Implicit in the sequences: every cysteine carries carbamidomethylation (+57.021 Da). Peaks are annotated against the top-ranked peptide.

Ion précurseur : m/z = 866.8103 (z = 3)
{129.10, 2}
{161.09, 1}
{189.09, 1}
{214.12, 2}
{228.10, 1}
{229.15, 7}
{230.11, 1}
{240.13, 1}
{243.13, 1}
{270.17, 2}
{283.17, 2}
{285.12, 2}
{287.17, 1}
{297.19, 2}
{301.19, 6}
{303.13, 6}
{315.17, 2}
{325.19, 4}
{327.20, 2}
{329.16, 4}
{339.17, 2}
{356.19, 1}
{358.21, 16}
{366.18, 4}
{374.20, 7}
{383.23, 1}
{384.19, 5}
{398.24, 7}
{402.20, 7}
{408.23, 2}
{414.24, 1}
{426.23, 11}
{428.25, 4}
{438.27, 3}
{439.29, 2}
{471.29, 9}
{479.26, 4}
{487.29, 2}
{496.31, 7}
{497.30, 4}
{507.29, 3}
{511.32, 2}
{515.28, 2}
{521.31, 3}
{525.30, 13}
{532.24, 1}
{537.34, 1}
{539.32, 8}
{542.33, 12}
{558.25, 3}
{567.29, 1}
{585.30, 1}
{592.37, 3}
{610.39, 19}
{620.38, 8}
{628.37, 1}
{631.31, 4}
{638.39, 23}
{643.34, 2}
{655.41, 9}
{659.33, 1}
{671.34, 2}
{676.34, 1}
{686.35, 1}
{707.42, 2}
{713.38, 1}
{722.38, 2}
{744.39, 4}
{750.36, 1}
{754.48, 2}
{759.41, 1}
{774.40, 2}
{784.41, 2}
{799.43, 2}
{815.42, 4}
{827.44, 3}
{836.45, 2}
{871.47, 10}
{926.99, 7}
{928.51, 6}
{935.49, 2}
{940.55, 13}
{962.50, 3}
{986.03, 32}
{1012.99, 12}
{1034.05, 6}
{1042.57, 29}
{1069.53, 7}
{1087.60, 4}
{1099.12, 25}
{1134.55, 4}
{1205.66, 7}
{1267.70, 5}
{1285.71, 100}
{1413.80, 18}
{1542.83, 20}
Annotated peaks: y3 +PGK (301.19), y4 +G (358.21), y5 +L (471.29), y6 +A (542.33), y7 +I (655.41), y8 +V (754.48), y10 +GE (940.55), y11 +F (1087.60), y13 +PT (1285.71), y14 +K (1413.80), y14^2 (707.42), y15 +E (1542.83), y17^2 +AQ (871.47), y19^2 +TQ (986.03), y20^2 +L (1042.57), y21^2 +I (1099.12), y24^2 +GGV (1205.66), b2 +ST (189.09), b4 +GG (303.13), b5 +V (402.20), b6 +I (515.28), b7 +L (628.37), b10 +TQA (928.51), y1-H2O (129.10), y6-NH3 (525.30), y7-NH3 (638.39), y13-H2O (1267.70), y16-NH3^2 (827.44), y18-NH3^2 (926.99), y20-NH3^2 (1034.05), b3-H2O (228.10), b4-H2O (285.12), b5-H2O (384.19), a2 (161.09), a5 (374.20), a6 (487.29), internal GGV (214.12), internal TQ (230.11), internal TGGV (315.17), internal LGPG (325.19), internal KPT (327.20), internal LTQA (414.24), internal PTFGE (532.24), internal PTFGEV (631.31)
Peptide matches:
#1 STGGVILTQAQEKPTFGEVIALGPGK - very high, 99%
Elemental formula: C116H192N30O37
Calculated monoisotopic mass: 2597.4065 Da
Mass error: +1.0 ppm
Intensity explained: 70%
Bond coverage: 18 of 25
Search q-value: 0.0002
Order taken from the database: S1-T2, T8-Q9, P14-T15, G17-E18, P24-K26

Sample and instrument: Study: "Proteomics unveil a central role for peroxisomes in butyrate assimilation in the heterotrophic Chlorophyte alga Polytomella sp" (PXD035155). Biological source: Polytomella sp. SAG 198.80. Enzymatic digestion was performed using trypsin. The instrument in this experiment was Q Exactive HF.